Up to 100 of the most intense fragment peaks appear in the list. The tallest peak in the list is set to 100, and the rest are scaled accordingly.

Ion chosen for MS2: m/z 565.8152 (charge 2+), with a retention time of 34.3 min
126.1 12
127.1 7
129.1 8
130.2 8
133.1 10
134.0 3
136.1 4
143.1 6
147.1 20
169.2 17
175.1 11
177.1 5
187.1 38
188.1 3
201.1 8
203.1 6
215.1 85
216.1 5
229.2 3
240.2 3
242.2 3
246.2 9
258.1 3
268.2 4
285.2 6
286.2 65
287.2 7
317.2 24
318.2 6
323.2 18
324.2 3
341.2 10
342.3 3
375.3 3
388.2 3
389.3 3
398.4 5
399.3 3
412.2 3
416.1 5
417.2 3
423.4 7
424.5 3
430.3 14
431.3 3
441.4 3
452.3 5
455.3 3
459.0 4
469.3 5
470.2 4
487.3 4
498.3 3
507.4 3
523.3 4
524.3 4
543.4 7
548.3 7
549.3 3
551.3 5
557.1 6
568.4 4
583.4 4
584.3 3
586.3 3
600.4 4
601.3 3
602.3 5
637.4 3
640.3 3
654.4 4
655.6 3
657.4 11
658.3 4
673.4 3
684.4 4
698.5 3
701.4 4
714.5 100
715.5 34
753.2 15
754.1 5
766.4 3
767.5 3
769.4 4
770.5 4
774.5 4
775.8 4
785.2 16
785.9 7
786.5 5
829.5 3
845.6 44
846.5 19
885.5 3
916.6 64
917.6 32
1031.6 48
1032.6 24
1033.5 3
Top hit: VDAMGNLIAVK
Certainty: 0.99
Close rivals: none
PTMs: none
Elemental formula: C49H87N13O15S
Calculated mass: 1129.6165 Da
Precursor mass error: -0.6 ppm
Cleavages seen: 10 of 10
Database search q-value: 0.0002
Measured neutral mass: 1129.616 Da
Marked peaks: y1 = 147.1, y2 = 246.2, y3 = 317.2, y4 = 430.3, y5 = 543.4, y6 = 657.4, y7 = 714.5, y8 = 845.6, y9 = 916.6, y10 = 1031.6, b2 = 215.1, b3 = 286.2, b7 = 701.4, b9 = 885.5, y1-H2O = 129.1, y2-NH3 = 229.2, b3-H2O = 268.2, b7-NH3 = 684.4, a2 = 187.1, a3 = 258.1, y4 M+1 = 431.3, y6 M+1 = 658.3, y7 M+1 = 715.5, y8 M+1 = 846.5, y9 M+1 = 917.6, y10 M+1 = 1032.6

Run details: Conditions of this sample: organism: Ruminiclostridium cellulolyticum + Desulfovibrio vulgaris + Methanospirillum hungatei + Methanosaeta concilii; strain: H10 + Hildenborough + JF-1 + GP6; material: cells (quad-culture cell pellet); medium: modified VM medium with 10 g/L cellulose. Enzymatic digestion was performed using trypsin. For these measurements the instrument was LTQ Orbitrap Elite and fragmentation was done by HCD. The fragment scans are low resolution (about ±0.5 m/z).